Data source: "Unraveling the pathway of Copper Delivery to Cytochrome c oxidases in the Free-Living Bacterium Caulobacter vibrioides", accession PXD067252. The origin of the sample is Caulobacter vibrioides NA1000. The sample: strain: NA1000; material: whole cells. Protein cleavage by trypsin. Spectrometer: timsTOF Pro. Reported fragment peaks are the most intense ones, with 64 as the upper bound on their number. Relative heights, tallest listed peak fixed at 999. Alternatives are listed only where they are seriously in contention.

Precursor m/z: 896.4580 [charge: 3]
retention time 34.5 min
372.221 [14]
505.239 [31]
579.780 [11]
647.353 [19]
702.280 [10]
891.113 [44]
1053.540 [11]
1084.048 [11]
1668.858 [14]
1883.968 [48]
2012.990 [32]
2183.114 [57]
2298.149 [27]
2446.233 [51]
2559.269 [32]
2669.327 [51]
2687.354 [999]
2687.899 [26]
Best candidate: KNFDGLEVDGTVAQINQDGQLNRR (highly likely)
Modifications: none
Molecular formula: C112H183N37O40
Monoisotopic mass: 2686.3423 Da
Intensity explained: 84%
Protein match: TonB-dependent outer membrane receptor ChvT (chvT, A0A0H3CCA6)
Precursor neutral mass: 2686.352 Da
Order not fixed by the main ion series: N2-F3, G5-L6, V8-D18, G19-R24
Marked peaks: 2687.354 = precursor, 2183.114 = y20, 1883.968 = y17, 2012.990 = y18, 2559.269 = y23, 505.239 = b4, 2298.149 = y21, 372.221 = y6^2, 579.780 = b11-H2O^2